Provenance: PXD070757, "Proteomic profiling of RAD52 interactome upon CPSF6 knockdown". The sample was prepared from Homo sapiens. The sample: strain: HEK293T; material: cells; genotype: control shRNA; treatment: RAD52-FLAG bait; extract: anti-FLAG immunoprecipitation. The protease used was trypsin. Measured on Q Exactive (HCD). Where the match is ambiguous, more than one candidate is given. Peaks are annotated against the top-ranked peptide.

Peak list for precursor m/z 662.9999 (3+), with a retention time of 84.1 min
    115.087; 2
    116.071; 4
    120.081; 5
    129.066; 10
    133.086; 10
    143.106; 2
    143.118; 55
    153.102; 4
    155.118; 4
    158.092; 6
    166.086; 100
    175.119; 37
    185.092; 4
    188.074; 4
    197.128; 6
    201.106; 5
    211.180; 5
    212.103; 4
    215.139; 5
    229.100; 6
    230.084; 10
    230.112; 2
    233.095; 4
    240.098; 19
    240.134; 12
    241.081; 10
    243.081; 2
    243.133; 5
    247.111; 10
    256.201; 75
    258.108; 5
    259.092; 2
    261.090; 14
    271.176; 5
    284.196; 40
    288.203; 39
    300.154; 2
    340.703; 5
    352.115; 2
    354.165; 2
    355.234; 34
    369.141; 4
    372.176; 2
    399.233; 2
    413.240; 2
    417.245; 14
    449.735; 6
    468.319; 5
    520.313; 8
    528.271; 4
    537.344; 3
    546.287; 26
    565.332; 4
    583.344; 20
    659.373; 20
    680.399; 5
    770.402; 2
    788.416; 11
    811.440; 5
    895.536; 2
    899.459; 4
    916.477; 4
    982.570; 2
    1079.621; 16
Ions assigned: 143.118 = a1, 158.092 = y1-NH3, 175.119 = y1, 201.106 = int(PM-CO), 215.139 = int(EI-CO), 229.100 = int(PM), 230.112 = int(EQ-CO), 233.095 = int(ME-CO), 240.098 = int(EQ-H2O), 241.081 = int(EE-H2O), 243.081 = int(ME-H2O), 243.133 = int(EI), 256.201 = a2, 258.108 = int(EQ), 259.092 = int(EE), 261.090 = int(ME), 271.176 = y2-NH3, 284.196 = b2, 288.203 = y2, 300.154 = int(ALD), 354.165 = int(EIE-H2O), 355.234 = b3, 372.176 = int(EIE), 399.233 = y3-H2O, 413.240 = int(LALD), 417.245 = y3, 449.735 = y7-H2O(2+), 468.319 = b4, 528.271 = y4-H2O, 546.287 = y4, 565.332 = b5-H2O, 583.344 = b5, 659.373 = y5, 680.399 = b6, 770.402 = y6-H2O, 788.416 = y6, 811.440 = b7, 916.477 = y7
Potential peptides: {"(cam)-LLALDPMMEQEIEEIR": "75%"}